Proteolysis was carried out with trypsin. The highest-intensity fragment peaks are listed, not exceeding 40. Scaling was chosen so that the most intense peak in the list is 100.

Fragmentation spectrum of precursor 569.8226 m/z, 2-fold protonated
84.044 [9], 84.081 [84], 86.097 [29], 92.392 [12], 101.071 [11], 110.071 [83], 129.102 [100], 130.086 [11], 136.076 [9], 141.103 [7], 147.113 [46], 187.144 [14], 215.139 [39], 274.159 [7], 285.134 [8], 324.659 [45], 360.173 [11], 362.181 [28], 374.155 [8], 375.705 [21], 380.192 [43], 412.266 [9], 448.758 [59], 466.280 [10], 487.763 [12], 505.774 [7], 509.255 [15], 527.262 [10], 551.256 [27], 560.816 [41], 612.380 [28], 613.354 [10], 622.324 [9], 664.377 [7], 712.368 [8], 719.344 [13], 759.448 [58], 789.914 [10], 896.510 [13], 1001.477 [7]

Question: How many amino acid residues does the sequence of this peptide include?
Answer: 9 residues long.

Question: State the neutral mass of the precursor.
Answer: 1137.631 Da, which is the difference m/z − 1.00728 multiplied by 2.

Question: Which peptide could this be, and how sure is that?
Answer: ELHFLSHKK, 0.98

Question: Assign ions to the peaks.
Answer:
84.044 → Imm-E-H2O
84.081 → Imm-K-NH3
86.097 → Imm-L/I
110.071 → Imm-H
129.102 → y1-H2O
130.086 → y1-NH3
147.113 → y1
215.139 → a2
285.134 → int(HF)
362.181 → b3-H2O
380.192 → b3
412.266 → y3
448.758 → y7(2+)
466.280 → int(LSHK)
487.763 → b8-H2O(2+)
509.255 → b4-H2O
527.262 → b4
560.816 → parent-H2O(2+)
612.380 → y5
759.448 → y6
896.510 → y7

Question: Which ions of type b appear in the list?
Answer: b3 and b4.